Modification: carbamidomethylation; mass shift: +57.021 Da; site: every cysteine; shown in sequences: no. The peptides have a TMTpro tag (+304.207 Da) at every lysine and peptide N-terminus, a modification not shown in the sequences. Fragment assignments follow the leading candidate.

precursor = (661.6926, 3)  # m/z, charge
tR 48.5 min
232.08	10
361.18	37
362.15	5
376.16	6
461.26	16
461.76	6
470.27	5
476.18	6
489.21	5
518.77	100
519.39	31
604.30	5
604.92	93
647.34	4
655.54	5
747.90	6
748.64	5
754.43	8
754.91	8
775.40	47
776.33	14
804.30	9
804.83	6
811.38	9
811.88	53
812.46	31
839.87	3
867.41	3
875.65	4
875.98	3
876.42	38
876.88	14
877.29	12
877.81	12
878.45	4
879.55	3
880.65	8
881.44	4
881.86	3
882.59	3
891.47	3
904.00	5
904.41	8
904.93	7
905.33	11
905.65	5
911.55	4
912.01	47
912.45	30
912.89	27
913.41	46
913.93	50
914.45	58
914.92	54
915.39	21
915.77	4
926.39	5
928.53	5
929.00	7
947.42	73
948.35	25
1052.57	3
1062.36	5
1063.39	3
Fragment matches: 518.77: b4^2, 604.92: b6^2, 947.42: y9, 811.88: b10^2, 775.40: y7, 876.42: b11^2, 361.18: y3, 948.35: y9 M+1, 461.26: a2 or b3^2, 776.33: y7 M+1, 905.33: b12^2, 232.08: y2, 804.30: y12^2, 754.43: b9^2, 476.18: y4, 747.90: y11^2, 376.16: b1, 1062.36: y10, 489.21: b2, 362.15: y3 M+1, 1063.39: y10 M+1
Proposed peptide: AIKDGDIGEDEGR, 99%
Mods: only the fixed ones
Precursor error: -0.3 ppm
Explained intensity: 50%
Bonds covered: 9 of 12
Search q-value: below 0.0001

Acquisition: Species sampled: Streptomyces formicae. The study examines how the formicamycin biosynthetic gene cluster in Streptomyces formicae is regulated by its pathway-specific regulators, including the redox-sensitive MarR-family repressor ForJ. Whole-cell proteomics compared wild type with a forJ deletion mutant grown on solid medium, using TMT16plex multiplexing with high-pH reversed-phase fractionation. The sample: material: whole-cell biomass; medium: SFM agar; time: 5 days growth. enzyme=trypsin. Acquisition: CID on Orbitrap Eclipse. Low-resolution MS/MS; allow 0.5 m/z on fragment masses.